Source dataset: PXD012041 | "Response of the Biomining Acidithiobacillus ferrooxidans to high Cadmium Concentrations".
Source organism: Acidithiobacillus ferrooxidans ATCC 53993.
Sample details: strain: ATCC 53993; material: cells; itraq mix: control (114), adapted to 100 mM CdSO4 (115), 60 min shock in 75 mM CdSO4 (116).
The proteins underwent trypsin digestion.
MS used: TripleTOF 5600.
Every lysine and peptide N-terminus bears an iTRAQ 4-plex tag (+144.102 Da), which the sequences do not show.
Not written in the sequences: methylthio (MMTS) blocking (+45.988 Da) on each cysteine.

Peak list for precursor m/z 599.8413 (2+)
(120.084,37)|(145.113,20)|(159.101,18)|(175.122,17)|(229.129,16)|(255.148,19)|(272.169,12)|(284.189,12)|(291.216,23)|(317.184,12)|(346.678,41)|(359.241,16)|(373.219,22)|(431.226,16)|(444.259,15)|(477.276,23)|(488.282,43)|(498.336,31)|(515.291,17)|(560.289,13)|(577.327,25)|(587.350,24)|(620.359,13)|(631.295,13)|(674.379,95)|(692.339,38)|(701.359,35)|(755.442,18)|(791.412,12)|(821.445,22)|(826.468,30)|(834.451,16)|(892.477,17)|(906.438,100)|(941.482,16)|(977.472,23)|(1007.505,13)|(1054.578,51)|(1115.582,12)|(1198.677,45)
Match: LDAAADLLPR (prob. 0.99)
Modifications: only the fixed ones; Formula: C50[13C]3H91N14[15N]O16; Error: -13.2 ppm; Cleavages seen: 6 of 9; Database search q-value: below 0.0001; From protein: DNA mismatch repair protein MutS (DN052_03920, A0A2W1K5K1); Observed mass: 1197.668 Da; Stretches of unproven order: L1-D2, A5-D6
Labelled peaks:
| m/z | ion |
|---|---|
| 175.122 | y1 |
| 272.169 | y2 |
| 498.336 | y4 |
| 755.442 | y7 |
| 826.468 | y8 |
| 373.219 | b2 |
| 444.259 | b3 |
| 515.291 | b4 |
| 701.359 | b6 |
| 255.148 | y2-NH3 |